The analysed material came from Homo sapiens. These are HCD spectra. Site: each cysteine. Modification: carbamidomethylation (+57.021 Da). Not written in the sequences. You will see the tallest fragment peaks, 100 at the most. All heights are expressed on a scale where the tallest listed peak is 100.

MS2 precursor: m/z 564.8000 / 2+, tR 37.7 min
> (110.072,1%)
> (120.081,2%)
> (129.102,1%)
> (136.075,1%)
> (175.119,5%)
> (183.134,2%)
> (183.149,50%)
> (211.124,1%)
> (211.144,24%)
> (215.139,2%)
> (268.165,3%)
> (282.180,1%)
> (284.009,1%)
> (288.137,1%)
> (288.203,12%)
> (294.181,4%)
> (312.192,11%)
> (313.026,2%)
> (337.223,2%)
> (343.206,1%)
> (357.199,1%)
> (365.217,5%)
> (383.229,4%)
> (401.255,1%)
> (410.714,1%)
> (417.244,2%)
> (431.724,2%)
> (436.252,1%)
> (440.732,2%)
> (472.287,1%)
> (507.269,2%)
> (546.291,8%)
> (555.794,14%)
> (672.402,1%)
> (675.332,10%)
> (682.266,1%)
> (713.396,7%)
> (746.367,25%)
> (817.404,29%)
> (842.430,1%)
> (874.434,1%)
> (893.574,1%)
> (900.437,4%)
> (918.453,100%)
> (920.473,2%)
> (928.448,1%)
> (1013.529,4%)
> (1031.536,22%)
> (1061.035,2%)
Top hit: PLTAAEEELR (prob. 0.99)
PTMs: none
Molecular formula: C48H81N13O18
Mass error: +2.8 ppm
Explained intensity: 88%
Protein: Twinfilin-1 (TWF1, Q12792)
Location: 146-155
Ion assignments:
- 175.119: y1
- 288.203: y2
- 417.244: y3
- 546.291: y4
- 675.332: y5
- 746.367: y6
- 817.404: y7
- 918.453: y8
- 1031.536: y9
- 211.144: b2
- 312.192: b3
- 383.229: b4
- 900.437: y8-H2O
- 1013.529: y9-H2O
- 507.269: y9-H2O++
- 294.181: b3-H2O
- 365.217: b4-H2O
- 436.252: b5-H2O
- 183.149: a2
- 555.794: prec-H2O++
- 215.139: int. LT